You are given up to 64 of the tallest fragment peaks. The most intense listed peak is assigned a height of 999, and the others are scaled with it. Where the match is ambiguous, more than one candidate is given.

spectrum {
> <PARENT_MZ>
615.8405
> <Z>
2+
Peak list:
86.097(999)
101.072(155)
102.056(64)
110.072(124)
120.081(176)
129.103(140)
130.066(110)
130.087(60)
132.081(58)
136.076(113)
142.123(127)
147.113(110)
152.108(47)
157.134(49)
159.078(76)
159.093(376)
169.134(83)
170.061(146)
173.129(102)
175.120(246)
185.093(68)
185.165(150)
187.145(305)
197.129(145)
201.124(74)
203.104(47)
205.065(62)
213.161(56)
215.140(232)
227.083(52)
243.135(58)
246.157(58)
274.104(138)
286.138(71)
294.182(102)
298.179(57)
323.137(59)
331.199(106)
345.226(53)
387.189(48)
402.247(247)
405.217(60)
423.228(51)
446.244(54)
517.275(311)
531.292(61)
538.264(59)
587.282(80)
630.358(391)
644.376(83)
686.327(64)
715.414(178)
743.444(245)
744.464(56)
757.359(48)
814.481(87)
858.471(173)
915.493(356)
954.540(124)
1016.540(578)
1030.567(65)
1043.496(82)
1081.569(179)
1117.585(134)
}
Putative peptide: LTTGDLIDLNR 0.99
Monoisotopic mass: 1229.6616 Da
Mass error: +4.0 ppm
Share of listed intensity explained: 54%
Cleavages seen: 9 of 10
Species: Streptomyces rimosus
Measured neutral mass: 1229.666 Da
Order taken from the database: L9-N10
Peak identities: 175.120 = y(1); 402.247 = y(3); 517.275 = y(4); 630.358 = y(5); 743.444 = y(6); 858.471 = y(7); 915.493 = y(8); 1016.540 = y(9); 1117.585 = y(10); 215.140 = b(2); 197.129 = b(2)-18; 298.179 = b(3)-18; 187.145 = a(2); 159.078 = int. TG; 185.093 = int. TT-18; 203.104 = int. TT; 274.104 = int. TGD; 286.138 = int. GDL; 387.189 = int. TGDL; 86.097 = Imm-L/I

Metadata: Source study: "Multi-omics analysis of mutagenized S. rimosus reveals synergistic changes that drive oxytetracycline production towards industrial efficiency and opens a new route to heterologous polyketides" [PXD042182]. Biological source: Streptomyces rimosus subsp. rimosus. Sample details: material: cells. Peptides were produced with trypsin as the protease. The measurements were made on Q Exactive HF. Peaks come from MaxQuant's processed lists, in which most multiply charged fragments are given as 1+.